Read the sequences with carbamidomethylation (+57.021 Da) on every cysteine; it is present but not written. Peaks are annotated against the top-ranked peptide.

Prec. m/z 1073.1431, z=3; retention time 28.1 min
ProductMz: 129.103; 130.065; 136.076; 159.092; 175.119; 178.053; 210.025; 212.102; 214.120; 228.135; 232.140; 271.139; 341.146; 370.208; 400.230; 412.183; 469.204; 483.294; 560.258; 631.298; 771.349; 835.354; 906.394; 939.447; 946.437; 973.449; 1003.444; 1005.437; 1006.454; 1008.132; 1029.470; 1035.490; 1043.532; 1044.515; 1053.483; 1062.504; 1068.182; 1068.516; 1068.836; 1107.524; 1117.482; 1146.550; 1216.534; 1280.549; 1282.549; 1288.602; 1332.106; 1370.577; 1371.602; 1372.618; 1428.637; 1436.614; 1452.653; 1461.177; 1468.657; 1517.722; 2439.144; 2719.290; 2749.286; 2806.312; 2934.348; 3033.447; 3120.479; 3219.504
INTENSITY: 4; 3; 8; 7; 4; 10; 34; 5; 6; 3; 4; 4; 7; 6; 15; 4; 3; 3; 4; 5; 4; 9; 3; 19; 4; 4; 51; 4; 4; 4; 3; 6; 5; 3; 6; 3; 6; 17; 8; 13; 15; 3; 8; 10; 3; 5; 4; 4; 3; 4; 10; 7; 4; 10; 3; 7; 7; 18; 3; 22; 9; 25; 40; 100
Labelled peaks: 175.119 (y1), 232.140 (y2), 400.230 (y4), 560.258 (y5), 631.298 (y6), 835.354 (y8), 906.394 (y9), 1003.444 (y10), 1117.482 (y11), 1280.549 (y12), 214.120 (b2), 271.139 (b3), 370.208 (b4), 483.294 (b5), 939.447 (y10-CH4SO), 1053.483 (y11-CH4SO), 228.135 (int AGV), 341.146 (int PNE), 412.183 (int PNEA), 469.204 (int PNEAG), 136.076 (immonium Y)
Rank 1: NVGVLYADASGCYPNEAGVYNPAGM(ox)ACPAGR, 0.99
Elemental formula: C136H205N39O46S3
Calculated mass: 3216.4063 Da
Residues whose order the peaks leave open: N1-V2, Y6-V19, G24-M25, P28-A29

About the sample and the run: Biological source: Acanthamoeba castellanii str. Neff. Enzyme: trypsin.